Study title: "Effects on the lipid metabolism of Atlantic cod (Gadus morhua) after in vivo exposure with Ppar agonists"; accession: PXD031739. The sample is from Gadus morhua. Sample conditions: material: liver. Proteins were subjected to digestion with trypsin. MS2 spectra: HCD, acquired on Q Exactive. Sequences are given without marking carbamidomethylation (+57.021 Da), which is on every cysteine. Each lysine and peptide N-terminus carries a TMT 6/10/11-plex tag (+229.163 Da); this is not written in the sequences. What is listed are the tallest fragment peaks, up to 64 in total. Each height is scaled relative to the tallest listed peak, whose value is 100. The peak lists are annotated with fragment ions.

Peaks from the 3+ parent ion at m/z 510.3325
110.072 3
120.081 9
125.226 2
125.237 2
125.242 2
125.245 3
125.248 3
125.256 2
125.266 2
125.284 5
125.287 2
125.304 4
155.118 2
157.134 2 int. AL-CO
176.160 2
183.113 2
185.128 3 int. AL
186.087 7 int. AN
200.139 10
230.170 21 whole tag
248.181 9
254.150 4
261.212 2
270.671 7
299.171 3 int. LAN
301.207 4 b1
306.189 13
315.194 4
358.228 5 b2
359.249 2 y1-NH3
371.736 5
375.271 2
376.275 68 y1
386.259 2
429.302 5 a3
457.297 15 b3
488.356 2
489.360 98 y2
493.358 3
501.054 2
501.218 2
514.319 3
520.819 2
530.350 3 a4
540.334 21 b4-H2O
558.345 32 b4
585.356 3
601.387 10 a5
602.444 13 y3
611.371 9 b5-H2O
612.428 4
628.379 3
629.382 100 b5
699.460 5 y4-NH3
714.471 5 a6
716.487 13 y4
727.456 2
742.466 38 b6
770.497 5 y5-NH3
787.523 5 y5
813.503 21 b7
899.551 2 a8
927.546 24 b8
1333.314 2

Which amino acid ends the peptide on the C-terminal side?
Lysine, written K.

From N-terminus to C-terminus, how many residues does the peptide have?
The peptide is 11 residues long.

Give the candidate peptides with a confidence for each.
AGVTALANILK
Confidence: 99%
Competing matches: none found